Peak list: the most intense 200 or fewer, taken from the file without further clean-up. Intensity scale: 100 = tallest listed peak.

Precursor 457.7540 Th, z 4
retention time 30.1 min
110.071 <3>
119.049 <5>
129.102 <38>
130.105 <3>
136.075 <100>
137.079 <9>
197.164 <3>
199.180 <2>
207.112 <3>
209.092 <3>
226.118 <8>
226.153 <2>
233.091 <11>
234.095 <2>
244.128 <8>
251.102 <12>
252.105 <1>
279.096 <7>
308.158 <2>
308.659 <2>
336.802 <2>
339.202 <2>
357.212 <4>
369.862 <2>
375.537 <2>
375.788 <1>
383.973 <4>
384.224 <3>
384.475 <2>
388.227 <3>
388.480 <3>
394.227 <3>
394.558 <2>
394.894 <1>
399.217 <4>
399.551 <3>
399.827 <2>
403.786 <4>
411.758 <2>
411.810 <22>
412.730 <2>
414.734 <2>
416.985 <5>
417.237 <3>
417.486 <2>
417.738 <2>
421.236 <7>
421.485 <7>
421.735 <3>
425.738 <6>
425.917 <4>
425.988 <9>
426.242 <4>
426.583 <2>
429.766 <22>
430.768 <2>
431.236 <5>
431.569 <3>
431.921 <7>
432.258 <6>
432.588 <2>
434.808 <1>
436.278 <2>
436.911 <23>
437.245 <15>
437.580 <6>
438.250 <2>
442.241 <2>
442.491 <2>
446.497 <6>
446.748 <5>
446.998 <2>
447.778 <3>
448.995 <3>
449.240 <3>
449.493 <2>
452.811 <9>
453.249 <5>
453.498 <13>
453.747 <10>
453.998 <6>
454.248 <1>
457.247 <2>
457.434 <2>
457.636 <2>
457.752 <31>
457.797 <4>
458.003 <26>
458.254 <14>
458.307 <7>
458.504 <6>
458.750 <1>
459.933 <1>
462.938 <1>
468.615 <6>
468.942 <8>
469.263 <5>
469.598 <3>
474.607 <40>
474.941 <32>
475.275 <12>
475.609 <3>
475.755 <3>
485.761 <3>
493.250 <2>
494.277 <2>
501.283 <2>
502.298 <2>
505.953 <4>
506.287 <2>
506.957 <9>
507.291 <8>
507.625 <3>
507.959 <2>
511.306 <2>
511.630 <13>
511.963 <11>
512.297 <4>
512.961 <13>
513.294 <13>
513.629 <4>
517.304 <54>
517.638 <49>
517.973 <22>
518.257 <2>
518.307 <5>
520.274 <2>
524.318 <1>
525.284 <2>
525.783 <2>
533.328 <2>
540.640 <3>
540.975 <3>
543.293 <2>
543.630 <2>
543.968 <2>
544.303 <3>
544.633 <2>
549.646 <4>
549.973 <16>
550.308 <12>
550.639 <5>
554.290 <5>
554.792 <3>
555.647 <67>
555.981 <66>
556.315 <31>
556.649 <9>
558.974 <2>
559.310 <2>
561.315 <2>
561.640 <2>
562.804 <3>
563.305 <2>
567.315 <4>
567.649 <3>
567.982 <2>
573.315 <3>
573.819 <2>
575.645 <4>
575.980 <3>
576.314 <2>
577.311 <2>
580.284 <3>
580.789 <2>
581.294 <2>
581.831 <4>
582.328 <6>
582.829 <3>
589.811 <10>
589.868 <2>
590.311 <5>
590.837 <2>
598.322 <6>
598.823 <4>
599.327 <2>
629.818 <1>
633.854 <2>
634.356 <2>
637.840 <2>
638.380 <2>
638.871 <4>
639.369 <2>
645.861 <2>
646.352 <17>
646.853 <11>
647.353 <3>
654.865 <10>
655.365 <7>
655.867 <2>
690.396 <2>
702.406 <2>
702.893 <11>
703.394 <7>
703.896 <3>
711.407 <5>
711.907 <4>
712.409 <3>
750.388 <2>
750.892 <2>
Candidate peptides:
1. YDKILAHSRIRGRDQ (confidence 98%)
Formula: C78H130N28O23 | Theoretical neutral mass: 1826.9864 Da | Matched intensity: 61% | Bonds covered: 8 of 14 | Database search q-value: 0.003 | From protein: Periostin (POSTN, Q15063) | Residues: 25-39 | Organism: Homo sapiens | Observed mass: 1826.987 Da
Ions assigned: imm H = 110.071 | imm Y = 136.075 | imm Y+i = 137.079 | internal DK = 244.128 | a2 = 251.102 | a2+i = 252.105 | b2 = 279.096 | internal DKI = 357.212 | y9^3 = 375.537 | y13^4 = 388.227 | y13^4+i = 388.480 | y10^3 = 399.217 | y10^3+i = 399.551 | y14^4 = 416.985 | y14^4+i = 417.237 | y14^4+2i = 417.486 | y14^4+3i = 417.738 | y11^3 = 436.911 | y11^3+i = 437.245 | y11^3+2i = 437.580 | y7-NH3^2 = 442.241 | prec-H2O^4 = 453.249 | prec-NH3^4 = 453.498 | prec-NH3^4+i = 453.747 | prec-NH3^4+2i = 453.998 | prec-NH3^4+3i = 454.248 | prec^4 = 457.752 | prec^4+i = 458.003 | prec^4+2i = 458.254 | prec^4+3i = 458.504 | y12^3 = 474.607 | y12^3+i = 474.941 | y12^3+2i = 475.275 | y12^3+3i = 475.609 | y8-NH3^2 = 485.761 | y8^2 = 494.277 | y13^3 = 517.304 | y13^3+i = 517.638 | y13^3+2i = 517.973 | y13^3+3i = 518.307 | b4 = 520.274 | y9-NH3^2 = 554.290 | y9-NH3^2+i = 554.792 | y14^3 = 555.647 | y14^3+i = 555.981 | y14^3+2i = 556.315 | y14^3+3i = 556.649 | b14^3 = 561.315 | y9^2 = 562.804 | y9^2+i = 563.305 | y10-NH3^2 = 589.811 | y10-NH3^2+i = 590.311 | y10^2 = 598.322 | y10^2+i = 598.823 | y10^2+2i = 599.327 | y11-H2O^2 = 645.861 | y11-NH3^2 = 646.352 | y11-NH3^2+i = 646.853 | y11-NH3^2+2i = 647.353 | y11^2 = 654.865 | y11^2+i = 655.365 | y11^2+2i = 655.867 | y12-H2O^2 = 702.406 | y12-NH3^2 = 702.893 | y12-NH3^2+i = 703.394 | y12-NH3^2+2i = 703.896 | y12^2 = 711.407 | y12^2+i = 711.907 | y12^2+2i = 712.409

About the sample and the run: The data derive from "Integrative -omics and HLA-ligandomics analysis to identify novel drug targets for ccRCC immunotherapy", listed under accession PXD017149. Taxonomy: Homo sapiens. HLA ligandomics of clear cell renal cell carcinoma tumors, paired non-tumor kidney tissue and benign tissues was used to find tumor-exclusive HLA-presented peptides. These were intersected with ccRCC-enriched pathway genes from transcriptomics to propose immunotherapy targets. Experimental condition: material: tumor tissue; clinical group: clear cell renal cell carcinoma; extract: HLA class II peptides (Tü39 and L243 immunoprecipitation). Was there a digestion step? No, the peptides were measured without protease treatment. MS instrument: LTQ Orbitrap | fragmentation: HCD.